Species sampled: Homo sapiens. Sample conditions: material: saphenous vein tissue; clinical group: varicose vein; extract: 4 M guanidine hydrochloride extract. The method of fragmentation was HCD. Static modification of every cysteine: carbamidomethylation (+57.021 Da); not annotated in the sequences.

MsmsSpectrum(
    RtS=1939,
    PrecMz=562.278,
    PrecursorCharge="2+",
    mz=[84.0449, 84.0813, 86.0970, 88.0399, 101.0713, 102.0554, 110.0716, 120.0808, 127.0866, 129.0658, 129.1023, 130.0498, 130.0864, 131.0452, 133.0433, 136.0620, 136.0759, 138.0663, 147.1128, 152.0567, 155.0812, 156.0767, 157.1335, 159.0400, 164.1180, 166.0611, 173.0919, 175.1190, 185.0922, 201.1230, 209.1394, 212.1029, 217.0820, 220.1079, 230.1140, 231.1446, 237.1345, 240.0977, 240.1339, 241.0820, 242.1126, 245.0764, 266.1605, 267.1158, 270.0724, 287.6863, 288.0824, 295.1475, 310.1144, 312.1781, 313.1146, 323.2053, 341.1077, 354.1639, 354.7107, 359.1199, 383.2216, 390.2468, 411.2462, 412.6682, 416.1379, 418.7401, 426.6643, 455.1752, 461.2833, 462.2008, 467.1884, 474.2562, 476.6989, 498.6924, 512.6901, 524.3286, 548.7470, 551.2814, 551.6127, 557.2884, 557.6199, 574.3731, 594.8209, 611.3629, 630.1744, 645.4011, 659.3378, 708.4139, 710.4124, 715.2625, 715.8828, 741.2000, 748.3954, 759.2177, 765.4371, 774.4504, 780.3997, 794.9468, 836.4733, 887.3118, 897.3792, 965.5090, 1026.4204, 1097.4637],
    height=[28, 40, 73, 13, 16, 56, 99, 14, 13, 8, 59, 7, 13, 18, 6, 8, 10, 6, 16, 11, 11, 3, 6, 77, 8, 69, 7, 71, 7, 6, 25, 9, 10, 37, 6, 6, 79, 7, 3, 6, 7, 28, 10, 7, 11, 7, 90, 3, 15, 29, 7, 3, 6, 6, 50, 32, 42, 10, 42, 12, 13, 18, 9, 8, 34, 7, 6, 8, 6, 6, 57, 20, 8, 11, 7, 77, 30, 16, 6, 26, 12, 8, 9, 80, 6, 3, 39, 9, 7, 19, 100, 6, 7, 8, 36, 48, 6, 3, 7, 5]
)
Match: [Carbamyl]-DEAGPSIVHR
Reliability: 0.99
Modifications: carbamylation on the N-terminus; Explained intensity: 56%; Backbone bonds with an ion: 9 of 9; Measured neutral mass: 1122.541 Da; Order taken from the database: none
Fragment annotation: y7 = 765.4371, H immonium = 110.0716, b2 = 288.0824, y6 = 708.4139, int. VH = 237.1345, b1 = 159.0400, L/I immonium = 86.0970, y1 = 175.1190, E immonium = 102.0554, y6(2+) = 354.7107, y7(2+) = 383.2216, y3 = 411.2462, y8 = 836.4733, b3 = 359.1199, y2 = 312.1781, E-18 immonium = 84.0449, y5 = 611.3629, int. VH-28 = 209.1394, y4 = 524.3286, y8(2+) = 418.7401, a1 = 131.0452, int. AG-28 = 101.0713, int. GP-28 = 127.0866, D immonium = 88.0399, b4 = 416.1379, b2-18 = 270.0724, int. GP = 155.0812, y9-18(2+) = 474.2562, int. AG = 129.0658, int. GPS = 242.1126, int. PS = 185.0922, int. SI = 201.1230, b3-18 = 341.1077, y9 = 965.5090, y2-17 = 295.1475